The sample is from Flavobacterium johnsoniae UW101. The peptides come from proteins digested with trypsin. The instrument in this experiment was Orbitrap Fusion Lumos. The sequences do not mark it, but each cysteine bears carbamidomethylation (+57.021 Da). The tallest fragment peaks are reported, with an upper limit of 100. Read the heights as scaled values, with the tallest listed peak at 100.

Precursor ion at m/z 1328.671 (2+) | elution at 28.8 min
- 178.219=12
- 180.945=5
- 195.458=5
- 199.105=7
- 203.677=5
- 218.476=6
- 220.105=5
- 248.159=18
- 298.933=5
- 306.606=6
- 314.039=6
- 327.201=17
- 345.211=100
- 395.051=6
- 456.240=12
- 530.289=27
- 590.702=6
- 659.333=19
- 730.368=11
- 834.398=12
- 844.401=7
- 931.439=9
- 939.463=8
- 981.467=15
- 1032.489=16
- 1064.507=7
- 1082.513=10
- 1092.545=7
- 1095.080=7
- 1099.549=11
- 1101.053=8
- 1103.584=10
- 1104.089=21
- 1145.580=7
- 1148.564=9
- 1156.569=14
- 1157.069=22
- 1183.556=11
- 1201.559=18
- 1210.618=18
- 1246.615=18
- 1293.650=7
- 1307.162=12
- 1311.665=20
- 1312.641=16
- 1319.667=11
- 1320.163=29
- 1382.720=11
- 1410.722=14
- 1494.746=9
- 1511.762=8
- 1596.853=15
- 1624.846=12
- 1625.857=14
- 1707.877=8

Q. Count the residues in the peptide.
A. 25 residues in total.

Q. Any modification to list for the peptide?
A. No reportable modification.

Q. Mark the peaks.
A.
mz,ion
248.16,y2 +TK
345.21,y3 +P
530.29,y5 +GQ
659.33,y6 +E
730.37,y7 +A
844.40,y8 +N
931.44,y9 +S
1032.49,y10 +T
1145.58,y11 +I
1246.62,y12 +T
1103.58,y21^2
834.40,b8
981.47,b9 +F
1082.51,b10 +T
1210.62,b11 +K
1311.67,b12 +T
1410.72,b13 +V
1511.76,b14 +T
1624.85,b15 +I
1092.55,b21^2
1156.57,b22^2 +Q
327.20,y3-H2O
456.24,y4-NH3
1095.08,y21-NH3^2
1064.51,b10-H2O
1293.65,b12-H2O
1494.75,b14-NH3
1707.88,b16-H2O
1596.85,a15
1319.67,p-H2O^2
1320.16,p-NH3^2
199.11,int(PT)
1104.09,y21^2 isotope
1157.07,b22^2 isotope
1625.86,b15 isotope

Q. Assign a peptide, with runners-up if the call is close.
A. YATDRVGAFTKTVTITSNAEGQPTK 0.99